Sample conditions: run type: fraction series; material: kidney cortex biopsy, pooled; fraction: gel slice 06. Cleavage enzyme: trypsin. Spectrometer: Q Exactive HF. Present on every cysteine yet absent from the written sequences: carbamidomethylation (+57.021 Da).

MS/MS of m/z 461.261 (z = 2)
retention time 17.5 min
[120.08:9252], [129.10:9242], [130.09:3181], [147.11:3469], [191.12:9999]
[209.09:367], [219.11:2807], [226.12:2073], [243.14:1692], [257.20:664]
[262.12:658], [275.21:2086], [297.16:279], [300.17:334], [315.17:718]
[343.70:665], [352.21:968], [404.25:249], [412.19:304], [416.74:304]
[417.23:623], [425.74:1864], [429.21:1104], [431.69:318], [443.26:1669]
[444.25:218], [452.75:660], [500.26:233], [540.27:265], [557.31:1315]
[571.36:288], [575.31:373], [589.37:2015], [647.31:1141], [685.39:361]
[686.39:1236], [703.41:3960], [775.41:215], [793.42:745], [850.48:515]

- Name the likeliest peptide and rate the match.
  #1 AFNKGEKK, probability 99%

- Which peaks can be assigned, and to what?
  191.12 (a2) | 120.08 (imm. F) | 129.10 (y1-18) | 703.41 (y6) | 147.11 (y1) | 130.09 (y1-17) | 219.11 (b2) | 275.21 (y2) | 589.37 (y5) | 425.74 (y7(2+)) | 243.14 (internal NK) | 443.26 (y4-18) | 686.39 (y6-17) | 647.31 (b6) | 429.21 (internal NKGE) | 352.21 (y6(2+)) | 315.17 (internal KGE) | 343.70 (y6-17(2+)) | 257.20 (y2-18) | 452.75 (p-17(2+)) | 262.12 (internal FN) | 417.23 (y7-17(2+)) | 850.48 (y7) | 685.39 (y6-18) | 416.74 (y7-18(2+)) | 571.36 (y5-18) | 297.16 (internal KGE-18) | 404.25 (y3) | 500.26 (b5-18) | 775.41 (b7)

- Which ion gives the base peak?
  The signal at m/z 191.12 is annotated a2: the first 2 residues (AF), charge 1+, minus CO.

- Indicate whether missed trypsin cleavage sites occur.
  2: after K4 and K7.